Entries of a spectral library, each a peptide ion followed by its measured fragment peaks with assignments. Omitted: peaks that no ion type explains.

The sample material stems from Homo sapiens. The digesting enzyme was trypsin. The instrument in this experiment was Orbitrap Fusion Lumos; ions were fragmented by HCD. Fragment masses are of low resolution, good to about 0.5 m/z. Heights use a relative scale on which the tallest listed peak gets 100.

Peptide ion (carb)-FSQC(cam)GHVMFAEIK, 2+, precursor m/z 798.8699
120.0 = 15 imm. F
129.1 = 22 y1-H2O
147.1 = 42 y1
191.0 = 21 b1
260.2 = 76 y2
371.2 = 15 y3-H2O
389.2 = 26 y3
460.2 = 15 y4
607.4 = 29 y5
703.8 = 100 y12²⁺
738.4 = 44 y6
739.3 = 15 y6 iso1
760.3 = 28 b6
789.9 = 28 parent-H2O²⁺
837.4 = 29 y7
859.3 = 16 b7
974.5 = 21 y8
990.3 = 28 b8
1031.5 = 42 y9
1032.5 = 18 y9 iso1
1191.5 = 44 y10 or b10-NH3
1208.4 = 20 b10
1337.4 = 43 b11
1338.5 = 14 b11 iso1
Reliability: fairly high